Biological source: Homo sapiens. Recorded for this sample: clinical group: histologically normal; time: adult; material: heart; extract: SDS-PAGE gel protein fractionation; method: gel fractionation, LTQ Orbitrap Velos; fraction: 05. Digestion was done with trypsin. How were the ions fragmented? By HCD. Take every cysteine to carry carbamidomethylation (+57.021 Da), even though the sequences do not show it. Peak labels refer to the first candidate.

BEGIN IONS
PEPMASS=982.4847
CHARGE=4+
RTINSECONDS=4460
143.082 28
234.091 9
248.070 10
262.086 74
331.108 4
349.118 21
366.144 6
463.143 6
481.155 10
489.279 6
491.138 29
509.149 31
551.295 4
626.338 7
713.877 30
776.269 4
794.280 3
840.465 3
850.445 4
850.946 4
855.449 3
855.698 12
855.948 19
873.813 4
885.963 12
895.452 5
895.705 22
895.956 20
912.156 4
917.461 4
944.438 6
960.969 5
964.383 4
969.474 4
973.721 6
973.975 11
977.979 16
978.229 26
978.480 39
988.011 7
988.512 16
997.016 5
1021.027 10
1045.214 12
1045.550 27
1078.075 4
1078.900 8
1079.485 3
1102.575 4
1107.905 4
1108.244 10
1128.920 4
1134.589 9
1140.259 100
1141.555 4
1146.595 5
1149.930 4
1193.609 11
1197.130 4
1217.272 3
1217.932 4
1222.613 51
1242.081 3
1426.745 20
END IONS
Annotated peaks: a2 (234.091), int. SC (248.070), b2 (262.086), b3-H2O (331.108), b3 (349.118), a4 (481.155), y5 (489.279), b4-H2O (491.138), b4 (509.149), y10(2+) (551.295), y6 (626.338), y13(2+) (713.877), b7-H2O (776.269), b7 (794.280), y8 (840.465), y16(2+) (850.445), y16(2+)+i (850.946), y17(2+) (885.963), y34(4+) (895.452), b9 (964.383), precursor-H2O(4+) (977.979), precursor-NH3(4+) (978.229), precursor-NH3(4+)+i (978.480), y28(3+) (988.512), y20(2+) (1021.027), y30(3+) (1045.214), y30(3+)+i (1045.550), y31(3+) (1078.900), y32(3+) (1107.905), y32(3+)+i (1108.244), y33(3+) (1140.259), y34(3+) (1193.609), b24-H2O(2+) (1242.081), y13 (1426.745)
Proposed sequence: [Carbamyl]-SMSCPSTGLTEDILTHIGNVASSVPVENFTIHGGLSR, 0.90
Mods: carbamylation on the N-terminus | Chemical formula: C166H268N48O58S2 | Theoretical neutral mass: 3925.8939 Da | Precursor error: +4.0 ppm | Intensity explained: 68% | From protein: 2-oxoglutarate dehydrogenase complex component E1 (OGDH, Q02218) | Protein positions: 601-637 | Protein's organism: Homo sapiens